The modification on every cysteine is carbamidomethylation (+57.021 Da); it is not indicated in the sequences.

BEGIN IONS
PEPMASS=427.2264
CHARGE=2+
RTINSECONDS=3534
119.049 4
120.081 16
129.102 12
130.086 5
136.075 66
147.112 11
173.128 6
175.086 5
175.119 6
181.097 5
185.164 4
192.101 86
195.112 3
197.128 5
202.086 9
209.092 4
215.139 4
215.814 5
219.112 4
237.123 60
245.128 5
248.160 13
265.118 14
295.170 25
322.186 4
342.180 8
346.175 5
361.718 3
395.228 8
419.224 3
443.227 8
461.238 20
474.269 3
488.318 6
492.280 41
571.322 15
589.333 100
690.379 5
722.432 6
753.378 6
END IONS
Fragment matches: 120.08: immonium F, 129.10: y(1)-H2O, 130.09: y(1)-NH3, 136.08: immonium Y, 147.11: y(1), 195.11: internal PP, 237.12: a(2), 245.13: internal PF, 248.16: y(2), 265.12: b(2), 295.17: y(5)(2+), 342.18: internal PPF, 346.18: internal PFT, 395.23: y(3), 443.23: internal TPPF, 474.27: y(4)-H2O, 492.28: y(4), 571.32: y(5)-H2O, 589.33: y(5), 690.38: y(6)
Candidate sequences:
- YTPPFTK, almost certain
Formula: C42H60N8O11 | Calculated mass: 852.4382 Da | Precursor error: +0.1 ppm | Matched intensity: 68% | Bonds covered: 6 of 6 | Observed mass: 852.438 Da

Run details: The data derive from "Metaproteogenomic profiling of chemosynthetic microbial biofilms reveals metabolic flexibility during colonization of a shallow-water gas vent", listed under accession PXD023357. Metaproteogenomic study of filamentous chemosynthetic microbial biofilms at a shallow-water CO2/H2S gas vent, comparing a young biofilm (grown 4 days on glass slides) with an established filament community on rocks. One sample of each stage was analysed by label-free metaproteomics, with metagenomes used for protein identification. Conditions of this sample: organism: microbial mat metagenome (Epsilon- and Gammaproteobacteria); material: filamentous microbial biofilm; setting: shallow-water marine gas vent, about 3 m depth; extract: total protein, Laemmli buffer and urea, in-gel trypsin digest; method: label-free nanoLC-MS/MS, C18, Q Exactive HF, data-dependent acquisition. Digestion protease: trypsin.